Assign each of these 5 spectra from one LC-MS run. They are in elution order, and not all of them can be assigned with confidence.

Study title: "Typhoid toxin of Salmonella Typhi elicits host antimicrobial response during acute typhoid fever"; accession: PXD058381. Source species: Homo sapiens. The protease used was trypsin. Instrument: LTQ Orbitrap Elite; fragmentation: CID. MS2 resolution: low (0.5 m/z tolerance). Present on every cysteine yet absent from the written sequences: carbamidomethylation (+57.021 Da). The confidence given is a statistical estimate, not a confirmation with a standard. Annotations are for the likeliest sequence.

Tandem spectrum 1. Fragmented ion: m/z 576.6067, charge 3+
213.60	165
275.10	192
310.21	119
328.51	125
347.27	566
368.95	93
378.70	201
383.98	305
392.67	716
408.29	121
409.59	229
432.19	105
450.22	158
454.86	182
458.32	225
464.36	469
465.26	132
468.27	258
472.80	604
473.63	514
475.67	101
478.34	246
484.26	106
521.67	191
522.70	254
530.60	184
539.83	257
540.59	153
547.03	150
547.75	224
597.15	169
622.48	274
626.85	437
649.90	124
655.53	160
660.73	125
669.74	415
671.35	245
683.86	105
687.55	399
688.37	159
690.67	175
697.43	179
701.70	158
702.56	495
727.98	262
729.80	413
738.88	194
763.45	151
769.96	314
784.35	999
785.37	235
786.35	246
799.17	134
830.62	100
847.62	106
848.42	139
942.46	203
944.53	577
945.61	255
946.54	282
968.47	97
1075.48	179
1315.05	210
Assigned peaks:
- y4, 458.32
- y6 +QT, 687.55
- y7 +C, 847.62
- y8 +P, 944.53
- y8(2+), 472.80
- y11(2+) +SCE, 660.73
- y12(2+) +H, 729.80
- y13(2+) +N, 786.35
- b3 +RNH, 408.29
- b5(2+) +SC, 328.51
- b6 +E, 784.35
- b6(2+), 392.67
- b8(2+) +PC, 521.67
- b12(2+), 727.98
- b4-NH3, 478.34
- b7-H2O(2+), 432.19
- b10-H2O(2+), 626.85
- y6 iso1, 688.37
- b6 iso1, 785.37
- y8 iso1, 945.61
What it could be: {"RNHSCEPCQTLAVR": "confident, 99%"}
Modified residues: only the fixed ones; Monoisotopic mass: 1726.7992 Da; Explained intensity: 41%; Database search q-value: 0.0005; Protein match: Coagulation factor XII (F12, P00748); Species: Homo sapiens; Order not shown by the fragments: S4-C5, Q9-T10, L11-A12, V13-R14

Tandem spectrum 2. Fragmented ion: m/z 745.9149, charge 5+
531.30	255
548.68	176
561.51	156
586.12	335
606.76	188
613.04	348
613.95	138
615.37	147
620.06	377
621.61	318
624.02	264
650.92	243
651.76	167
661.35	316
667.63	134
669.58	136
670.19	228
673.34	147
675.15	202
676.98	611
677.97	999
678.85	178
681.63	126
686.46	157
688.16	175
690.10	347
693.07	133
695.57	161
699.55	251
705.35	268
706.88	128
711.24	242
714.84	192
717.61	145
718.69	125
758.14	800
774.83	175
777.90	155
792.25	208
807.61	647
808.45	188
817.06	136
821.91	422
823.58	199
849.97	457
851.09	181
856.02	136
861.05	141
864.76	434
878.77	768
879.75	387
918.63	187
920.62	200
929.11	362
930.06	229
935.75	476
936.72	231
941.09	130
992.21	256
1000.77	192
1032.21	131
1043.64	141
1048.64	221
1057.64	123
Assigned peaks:
- y14(2+), 849.97
- y15(2+) +G, 878.77
- y15(3+), 586.12
- y16(2+) +N, 935.75
- b10(2+), 621.61
- b11(2+) +I, 677.97
- b12(2+) +C, 758.14
- b13(2+) +V, 807.61
- b15(2+) +NE, 929.11
- y11(2+) or b17(3+), 676.98
What it could be: {"NCETHKDDQLICVNENGGCEQYCSDHTGTKR": "probable, 90%"}
Modified residues: only the fixed ones; Monoisotopic mass: 3724.5359 Da; Explained intensity: 34%; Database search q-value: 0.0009; Protein match: Coagulation factor VII (F7, P08709); Species: Homo sapiens; Order not shown by the fragments: N1-L10, N14-E15, G18-R31

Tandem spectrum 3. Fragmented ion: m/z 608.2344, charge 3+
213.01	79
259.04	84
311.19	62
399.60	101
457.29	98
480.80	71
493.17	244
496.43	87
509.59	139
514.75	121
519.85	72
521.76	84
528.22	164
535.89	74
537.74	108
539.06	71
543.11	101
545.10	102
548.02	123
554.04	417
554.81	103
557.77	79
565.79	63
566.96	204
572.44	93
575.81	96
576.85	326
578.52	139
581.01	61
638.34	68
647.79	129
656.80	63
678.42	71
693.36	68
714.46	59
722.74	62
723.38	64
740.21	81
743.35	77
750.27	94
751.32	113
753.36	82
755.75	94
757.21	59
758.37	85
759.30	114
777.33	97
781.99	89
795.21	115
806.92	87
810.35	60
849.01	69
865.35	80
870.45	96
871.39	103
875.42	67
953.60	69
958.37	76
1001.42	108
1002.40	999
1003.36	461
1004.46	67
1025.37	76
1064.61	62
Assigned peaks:
- y4, 493.17
- y6 +SI, 693.36
- y7 +G, 750.27
- y8 +D, 865.35
- y9(2+) +Y, 514.75
- b7, 795.21
- b8 +Y, 958.37
- b13(2+), 723.38
- b2-H2O, 259.04
- b7-H2O, 777.33
- b9-H2O(2+), 528.22
- b12-H2O(2+), 656.80
- b13-H2O(2+), 714.46
What it could be: {"EM(+15.99)ECAGTYDGSIDACK": "probable, 90%"}
Modified residues: oxidation on M2; Monoisotopic mass: 1821.6856 Da; Explained intensity: 17%; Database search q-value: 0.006; Protein match: Complement factor I (CFI, P05156); Species: Homo sapiens; Order not shown by the fragments: E1-T7, S11-I12, A14-K16

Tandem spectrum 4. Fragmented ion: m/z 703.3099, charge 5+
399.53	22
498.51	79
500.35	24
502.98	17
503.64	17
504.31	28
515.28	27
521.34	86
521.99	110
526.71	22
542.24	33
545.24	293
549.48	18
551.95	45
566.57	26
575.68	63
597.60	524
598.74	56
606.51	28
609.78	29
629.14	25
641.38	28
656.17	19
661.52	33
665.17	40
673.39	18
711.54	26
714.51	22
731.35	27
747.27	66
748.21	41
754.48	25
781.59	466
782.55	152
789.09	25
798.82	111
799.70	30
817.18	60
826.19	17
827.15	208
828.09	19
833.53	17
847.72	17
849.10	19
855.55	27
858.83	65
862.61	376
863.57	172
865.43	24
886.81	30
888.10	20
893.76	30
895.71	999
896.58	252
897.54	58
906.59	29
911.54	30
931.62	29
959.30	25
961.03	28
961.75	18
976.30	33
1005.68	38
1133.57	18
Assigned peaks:
- y16(2+), 895.71
- y16(3+), 597.60
- b15(2+), 862.61
- b14(2+) or b22(3+), 827.15
What it could be: {"GNEALVHHMEVFQCAPEMDSVPHFSGPCDSK": "likely, 80%"}

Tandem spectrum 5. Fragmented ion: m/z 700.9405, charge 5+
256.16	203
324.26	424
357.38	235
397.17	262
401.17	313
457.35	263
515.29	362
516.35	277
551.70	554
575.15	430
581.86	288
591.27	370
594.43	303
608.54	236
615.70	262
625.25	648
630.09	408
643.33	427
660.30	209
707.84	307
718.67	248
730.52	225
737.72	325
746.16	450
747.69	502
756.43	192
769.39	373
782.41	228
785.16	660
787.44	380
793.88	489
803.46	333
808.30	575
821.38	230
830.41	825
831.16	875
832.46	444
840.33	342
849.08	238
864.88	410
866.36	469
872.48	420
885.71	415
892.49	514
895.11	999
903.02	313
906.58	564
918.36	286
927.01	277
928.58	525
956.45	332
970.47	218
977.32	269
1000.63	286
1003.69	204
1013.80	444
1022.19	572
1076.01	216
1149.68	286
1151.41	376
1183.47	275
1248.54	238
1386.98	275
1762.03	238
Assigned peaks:
- y3 +PER, 401.17
- y4 +N, 515.29
- y7 +DYY, 956.45
- y14(2+), 830.41
- y17(2+) +LVQ, 1000.63
- b7(2+), 397.17
- b8 +V, 892.49
- b10 +QE, 1149.68
- b11 +V, 1248.54
- b15(2+), 808.30
- b18(2+) +VQP, 970.47
- y5-H2O, 660.30
- b21-H2O(2+) or b21-NH3(2+), 1076.01
What it could be: {"ECVGFEAVQEVPVGLVQPASATLYDYYNPER": "probable, 90%"}
Modified residues: only the fixed ones; Monoisotopic mass: 3499.6606 Da; Explained intensity: 19%; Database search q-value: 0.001; Order not shown by the fragments: E1-A7, Q9-E10, P12-G14, V16-Q17, A19-Y24, D25-Y27, P29-R31